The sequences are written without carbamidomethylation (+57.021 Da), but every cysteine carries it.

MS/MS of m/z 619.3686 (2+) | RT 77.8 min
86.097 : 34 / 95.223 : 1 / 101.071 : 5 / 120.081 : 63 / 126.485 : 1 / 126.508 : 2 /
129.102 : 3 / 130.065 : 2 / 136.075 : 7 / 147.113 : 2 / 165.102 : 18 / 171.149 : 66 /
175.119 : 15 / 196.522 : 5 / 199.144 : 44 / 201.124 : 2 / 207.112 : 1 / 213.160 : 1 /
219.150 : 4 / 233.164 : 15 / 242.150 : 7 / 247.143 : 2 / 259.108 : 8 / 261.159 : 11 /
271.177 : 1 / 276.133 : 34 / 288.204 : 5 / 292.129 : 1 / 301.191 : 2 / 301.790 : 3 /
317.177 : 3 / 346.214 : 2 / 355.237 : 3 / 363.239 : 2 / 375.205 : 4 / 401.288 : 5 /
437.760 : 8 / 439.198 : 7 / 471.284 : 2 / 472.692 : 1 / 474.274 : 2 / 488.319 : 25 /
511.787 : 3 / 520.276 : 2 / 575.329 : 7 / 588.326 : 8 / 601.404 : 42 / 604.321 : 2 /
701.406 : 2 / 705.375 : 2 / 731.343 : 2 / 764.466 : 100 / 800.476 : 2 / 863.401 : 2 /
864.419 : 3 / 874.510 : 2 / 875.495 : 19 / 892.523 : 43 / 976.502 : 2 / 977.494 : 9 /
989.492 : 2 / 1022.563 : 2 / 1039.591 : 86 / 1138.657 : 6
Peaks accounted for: y1 (175.119), y2 (288.204), y3 (401.288), y4 (488.319), y5 (601.404), y6 (764.466), y7 (892.523), y8 (1039.591), y9 (1138.657), b2 (199.144), b3 (346.214), b4 (474.274), y2-NH3 (271.177), y7-H2O (874.510), y7-NH3 (875.495), y7-H2O²⁺ (437.760), y8-NH3 (1022.563), y8-NH3²⁺ (511.787), a2 (171.149), int(IS) (201.124), int(VF-CO) (219.150), int(VF) (247.143), int(FQ) (276.133), int(QY) (292.129), int(VFQ) (375.205), int(FQY) (439.198), immonium L/I (86.097), immonium Q (101.071), immonium F (120.081), immonium Y (136.075)
Shortlist:
1. VVFQYISLLR, almost certain, 99%
Mods: none
Theoretical neutral mass: 1236.7230 Da
Share of listed intensity explained: 82%
Source protein: Uncharacterized protein (SMACR_12071, A0A8S8ZY69)
Residues: 573-582
Protein's organism: Sordaria macrospora
Measured neutral mass: 1236.723 Da

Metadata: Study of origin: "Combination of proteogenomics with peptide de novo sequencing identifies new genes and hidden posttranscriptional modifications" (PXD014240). Source organism: Sordaria macrospora. Sample conditions: strain: R19027 (wild type); genotype: wild type; genome: PRJNA391581; material: mycelium; time: 7 days; medium: BMM liquid medium; method: trypsin digestion, pH 8. The protease here was trypsin.